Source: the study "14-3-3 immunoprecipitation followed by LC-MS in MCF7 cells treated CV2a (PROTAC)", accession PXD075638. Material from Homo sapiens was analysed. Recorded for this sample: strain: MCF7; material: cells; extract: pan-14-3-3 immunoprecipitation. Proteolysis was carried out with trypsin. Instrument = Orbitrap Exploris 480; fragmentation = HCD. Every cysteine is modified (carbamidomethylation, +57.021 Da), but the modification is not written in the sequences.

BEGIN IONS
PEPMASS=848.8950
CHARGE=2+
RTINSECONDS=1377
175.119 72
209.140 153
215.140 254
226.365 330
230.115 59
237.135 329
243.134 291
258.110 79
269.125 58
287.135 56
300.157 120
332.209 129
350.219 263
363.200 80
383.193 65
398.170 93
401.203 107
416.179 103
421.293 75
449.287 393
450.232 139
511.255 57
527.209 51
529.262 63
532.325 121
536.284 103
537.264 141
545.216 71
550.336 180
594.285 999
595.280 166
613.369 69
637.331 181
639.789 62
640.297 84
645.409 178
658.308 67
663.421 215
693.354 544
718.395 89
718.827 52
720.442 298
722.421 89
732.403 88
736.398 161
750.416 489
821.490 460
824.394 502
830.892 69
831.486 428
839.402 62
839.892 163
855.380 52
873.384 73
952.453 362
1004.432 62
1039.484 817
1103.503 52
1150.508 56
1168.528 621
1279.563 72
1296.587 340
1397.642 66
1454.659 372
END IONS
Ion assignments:
| m/z | ion |
|---|---|
| 175.12 | y_1 |
| 215.14 | a_2 |
| 230.12 | int TQ |
| 243.13 | b_2 |
| 258.11 | int QE |
| 269.13 | int GTQ-18 |
| 287.14 | int GTQ |
| 300.16 | b_3 |
| 363.20 | y_3 |
| 383.19 | b_4-18 |
| 401.20 | b_4 |
| 416.18 | int EGTQ |
| 450.23 | y_4 |
| 511.26 | b_5-18 |
| 529.26 | b_5 |
| 537.26 | y_5 |
| 594.29 | y_6 |
| 639.79 | y_12-18^2+ |
| 640.30 | b_6-18 |
| 658.31 | b_6 |
| 693.35 | y_7 |
| 718.83 | y_14-18^2+ |
| 824.39 | y_8 |
| 839.89 | precursor-18^2+ |
| 855.38 | b_8-18 |
| 952.45 | y_9 |
| 1004.43 | b_9 |
| 1039.48 | y_10 |
| 1103.50 | b_10 |
| 1150.51 | y_11-18 |
| 1168.53 | y_11 |
| 1279.56 | y_12-17 |
| 1296.59 | y_12 |
| 1397.64 | y_13 |
| 1454.66 | y_14 |
Top hit: IEGTQESQMVGSSSTR
Posterior probability: 99%
Other contenders: none
Precursor mass error: +1.2 ppm
Share of listed intensity explained: 57%
Measured neutral mass: 1695.775 Da
Residues whose order the peaks leave open: I1-E2, S14-T15